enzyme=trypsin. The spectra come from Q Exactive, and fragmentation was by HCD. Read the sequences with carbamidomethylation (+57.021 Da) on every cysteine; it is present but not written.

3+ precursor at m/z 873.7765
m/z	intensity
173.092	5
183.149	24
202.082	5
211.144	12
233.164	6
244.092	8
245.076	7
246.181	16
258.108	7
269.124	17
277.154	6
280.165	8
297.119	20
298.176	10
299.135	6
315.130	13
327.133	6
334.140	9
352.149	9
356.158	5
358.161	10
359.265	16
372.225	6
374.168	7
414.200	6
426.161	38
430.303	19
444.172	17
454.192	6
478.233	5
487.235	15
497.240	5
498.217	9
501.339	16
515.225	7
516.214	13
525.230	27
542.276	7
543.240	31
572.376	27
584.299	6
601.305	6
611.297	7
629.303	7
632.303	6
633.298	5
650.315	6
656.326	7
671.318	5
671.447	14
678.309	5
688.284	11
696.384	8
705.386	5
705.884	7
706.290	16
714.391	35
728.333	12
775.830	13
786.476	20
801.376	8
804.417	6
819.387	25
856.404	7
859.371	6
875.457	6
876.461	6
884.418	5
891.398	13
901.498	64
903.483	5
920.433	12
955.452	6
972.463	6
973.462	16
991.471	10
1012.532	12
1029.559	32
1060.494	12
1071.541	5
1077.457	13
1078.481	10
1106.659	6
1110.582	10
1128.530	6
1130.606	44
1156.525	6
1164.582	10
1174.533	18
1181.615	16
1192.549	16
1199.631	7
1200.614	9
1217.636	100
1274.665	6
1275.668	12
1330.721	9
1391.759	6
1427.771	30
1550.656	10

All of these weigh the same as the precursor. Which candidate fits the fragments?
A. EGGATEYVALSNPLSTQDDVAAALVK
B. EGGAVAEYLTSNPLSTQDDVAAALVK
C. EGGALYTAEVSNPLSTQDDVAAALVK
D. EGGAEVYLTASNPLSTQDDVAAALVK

Answer: D

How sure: 99%
Assigned peaks:
internal TA	173.09
internal PL-CO	183.15
internal SN	202.08
internal PL	211.14
b3	244.09
y2	246.18
internal GAE	258.11
internal YL	277.15
internal PLS-H2O	280.17
b4-H2O	297.12
internal PLS	298.18
internal SNP	299.14
b4	315.13
y3	359.27
internal TASN	374.17
b5-H2O	426.16
y4	430.30
b5	444.17
y5	501.34
b6-H2O	525.23
b6	543.24
y6	572.38
y7	671.45
y14-H2O++	705.39
y14-H2O++ M+1	705.88
y14++	714.39
y8	786.48
b8-H2O	801.38
b8	819.39
y9	901.50
b9	920.43
b10-H2O	973.46
b10	991.47
y10-NH3	1012.53
y10	1029.56
b11-H2O	1060.49
y11	1130.61
b12-H2O	1174.53
b12	1192.55
y12-H2O	1199.63
y12-NH3	1200.61
y12	1217.64
y13	1330.72
y14	1427.77